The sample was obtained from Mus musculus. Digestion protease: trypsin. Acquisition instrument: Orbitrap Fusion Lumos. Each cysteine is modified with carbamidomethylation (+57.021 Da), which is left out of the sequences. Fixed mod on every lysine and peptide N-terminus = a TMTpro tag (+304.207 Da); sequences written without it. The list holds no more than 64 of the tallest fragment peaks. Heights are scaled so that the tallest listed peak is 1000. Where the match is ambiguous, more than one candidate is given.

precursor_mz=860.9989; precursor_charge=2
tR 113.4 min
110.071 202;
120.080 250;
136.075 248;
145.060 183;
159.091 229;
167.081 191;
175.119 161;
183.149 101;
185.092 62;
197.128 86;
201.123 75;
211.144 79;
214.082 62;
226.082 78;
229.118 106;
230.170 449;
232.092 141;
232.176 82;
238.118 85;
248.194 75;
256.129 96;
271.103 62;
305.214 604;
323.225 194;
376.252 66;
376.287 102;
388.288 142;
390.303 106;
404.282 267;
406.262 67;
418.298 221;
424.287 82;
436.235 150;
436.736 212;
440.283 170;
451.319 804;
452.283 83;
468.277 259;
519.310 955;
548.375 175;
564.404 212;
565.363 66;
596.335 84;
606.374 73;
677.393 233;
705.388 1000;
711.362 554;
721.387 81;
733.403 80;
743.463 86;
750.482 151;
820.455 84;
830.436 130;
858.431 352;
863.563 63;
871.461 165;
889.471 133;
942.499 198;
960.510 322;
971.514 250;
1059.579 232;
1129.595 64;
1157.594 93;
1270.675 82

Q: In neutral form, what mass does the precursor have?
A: By the relation M = (m/z − 1.00728) × 2, M is 1719.983 Da.

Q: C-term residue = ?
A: Lysine, K.

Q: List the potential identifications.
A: YQDFLWLK
Probability: 99%
Close rivals: n/a

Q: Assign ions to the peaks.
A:
ion	m/z
y1	451.319
y2	564.404
y3	750.482
y4	863.563
b1	468.277
b2	596.335
b3	711.362
b4	858.431
b5	971.514
b6	1157.594
b7	1270.675
a1	440.283
a4	830.436
a6	1129.595
imm. F	120.080
imm. Y	136.075
imm. W	159.091
whole tag	305.214

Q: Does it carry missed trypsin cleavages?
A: None were missed.

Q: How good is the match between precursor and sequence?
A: Against the calculated m/z of 860.9995, the error is -0.7 ppm.

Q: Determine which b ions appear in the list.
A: b1, b2, b3, b4, b5, b6 and b7.